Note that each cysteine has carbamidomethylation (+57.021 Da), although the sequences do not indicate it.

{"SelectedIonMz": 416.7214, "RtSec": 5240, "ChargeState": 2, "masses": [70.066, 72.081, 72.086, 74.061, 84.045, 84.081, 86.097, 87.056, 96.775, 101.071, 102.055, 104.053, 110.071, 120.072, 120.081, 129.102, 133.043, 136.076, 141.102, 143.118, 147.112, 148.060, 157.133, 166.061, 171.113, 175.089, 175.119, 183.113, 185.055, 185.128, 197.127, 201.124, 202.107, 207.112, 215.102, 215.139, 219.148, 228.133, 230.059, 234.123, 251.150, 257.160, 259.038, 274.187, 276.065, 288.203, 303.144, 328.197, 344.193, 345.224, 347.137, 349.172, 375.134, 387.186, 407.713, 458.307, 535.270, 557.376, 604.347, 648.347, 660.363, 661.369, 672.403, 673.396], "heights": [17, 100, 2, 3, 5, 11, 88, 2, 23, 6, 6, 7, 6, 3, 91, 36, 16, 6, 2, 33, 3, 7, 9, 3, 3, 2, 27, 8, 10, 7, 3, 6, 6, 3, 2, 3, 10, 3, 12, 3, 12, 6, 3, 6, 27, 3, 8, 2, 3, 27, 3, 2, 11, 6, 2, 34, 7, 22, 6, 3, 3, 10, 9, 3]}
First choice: CDVLAVR
Confidence in the match: near certain
Modified residues: only the fixed ones
Chemical formula: C34H61N11O11S
Error: +1.2 ppm
Share of listed intensity explained: 54%
Bonds covered: 6 of 6
Observed mass: 831.428 Da
Cleavage: one end was not made by the enzyme
Order taken from the database: none
Annotation: {"175.119": "y1", "274.187": "y2", "345.224": "y3", "458.307": "y4", "557.376": "y5", "672.403": "y6", "276.065": "b2", "375.134": "b3", "257.160": "y2-NH3", "328.197": "y3-NH3", "133.043": "a1", "347.137": "a3", "407.713": "parent-H2O^2+", "143.118": "int AV-CO", "157.133": "int LA-CO", "171.113": "int AV", "185.128": "int LA", "215.102": "int DV", "72.081": "imm. V", "86.097": "imm. L/I"}

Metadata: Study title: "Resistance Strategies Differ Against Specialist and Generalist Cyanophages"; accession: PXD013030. Peptides were produced with trypsin as the protease. The mass spectrometer used was Q Exactive, with HCD as the fragmentation method.